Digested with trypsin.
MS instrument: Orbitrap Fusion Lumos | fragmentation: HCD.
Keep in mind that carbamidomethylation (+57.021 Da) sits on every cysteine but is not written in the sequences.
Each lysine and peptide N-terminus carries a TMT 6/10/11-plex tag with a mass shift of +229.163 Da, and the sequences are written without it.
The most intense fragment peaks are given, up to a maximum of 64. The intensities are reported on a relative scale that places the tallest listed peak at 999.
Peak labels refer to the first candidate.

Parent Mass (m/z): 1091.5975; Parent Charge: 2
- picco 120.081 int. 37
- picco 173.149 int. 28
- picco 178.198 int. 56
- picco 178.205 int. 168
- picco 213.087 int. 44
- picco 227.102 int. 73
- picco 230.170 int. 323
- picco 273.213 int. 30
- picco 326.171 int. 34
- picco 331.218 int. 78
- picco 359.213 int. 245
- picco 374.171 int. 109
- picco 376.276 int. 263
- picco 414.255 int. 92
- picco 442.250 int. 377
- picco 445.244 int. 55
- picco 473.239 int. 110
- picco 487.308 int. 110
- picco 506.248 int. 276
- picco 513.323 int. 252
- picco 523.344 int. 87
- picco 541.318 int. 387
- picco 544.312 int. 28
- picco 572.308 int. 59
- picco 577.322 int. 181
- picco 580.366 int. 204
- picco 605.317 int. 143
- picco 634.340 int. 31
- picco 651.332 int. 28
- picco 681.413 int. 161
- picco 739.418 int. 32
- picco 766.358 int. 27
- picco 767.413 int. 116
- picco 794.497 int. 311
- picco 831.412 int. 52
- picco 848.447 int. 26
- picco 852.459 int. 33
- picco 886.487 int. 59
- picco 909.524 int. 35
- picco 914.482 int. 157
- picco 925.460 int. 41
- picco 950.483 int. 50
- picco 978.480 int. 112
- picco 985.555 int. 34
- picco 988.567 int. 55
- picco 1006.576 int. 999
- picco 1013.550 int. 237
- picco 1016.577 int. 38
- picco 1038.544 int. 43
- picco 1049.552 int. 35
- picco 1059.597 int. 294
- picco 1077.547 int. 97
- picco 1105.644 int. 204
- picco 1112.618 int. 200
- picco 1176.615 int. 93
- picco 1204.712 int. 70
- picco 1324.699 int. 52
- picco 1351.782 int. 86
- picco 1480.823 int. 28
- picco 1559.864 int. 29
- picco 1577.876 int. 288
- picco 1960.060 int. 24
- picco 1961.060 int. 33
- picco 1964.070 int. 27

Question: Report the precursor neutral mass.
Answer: 2181.180 Da, the result of (m/z minus 1.00728) times 2.

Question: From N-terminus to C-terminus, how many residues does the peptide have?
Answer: 15 residues in total.

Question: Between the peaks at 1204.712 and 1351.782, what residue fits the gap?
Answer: The spacing comes out at 147.070. That corresponds to phenylalanine (F), residue mass 147.068.

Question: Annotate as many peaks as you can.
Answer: 120.081 = Imm-F, 213.087 = internal-PD, 227.102 = internal-PE, 230.170 = tag ion, 326.171 = internal-VPE, 331.218 = a_1, 359.213 = b_1, 374.171 = internal-PEF, 376.276 = y_1, 442.250 = b_2-CH4SO, 473.239 = internal-VPEF, 506.248 = b_2, 523.344 = y_2, 541.318 = b_3-CH4SO, 572.308 = internal-PEFVV, 577.322 = a_3, 580.366 = y_3, 605.317 = b_3, 681.413 = y_4, 767.413 = b_5-CH4SO, 794.497 = y_5, 831.412 = b_5, 909.524 = y_6, 914.482 = b_6-CH4SO, 978.480 = b_6, 988.567 = y_7-H2O, 1006.576 = y_7, 1013.550 = b_7-CH4SO, 1049.552 = a_7, 1059.597 = prec-CH4SO++, 1077.547 = b_7, 1105.644 = y_8, 1112.618 = b_8-CH4SO, 1176.615 = b_8, 1204.712 = y_9, 1324.699 = b_10-CH4SO, 1351.782 = y_10, 1480.823 = y_11, 1559.864 = y_12-H2O, 1577.876 = y_12

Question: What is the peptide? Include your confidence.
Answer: EM(+15.99)VPEFVVPDLTGFK
Chance of being right: 99%
Could also be: none
Likely co-fragmented peptide: ATDFFGGIFM(+15.99)NNTTDVEM(+15.99)AAIDCDK, 3+, precursor 1091.84. Ions: 651.332 = y_3, 766.358 = y_4, 925.460 = b_7, 950.483 = y_6, 1038.544 = b_8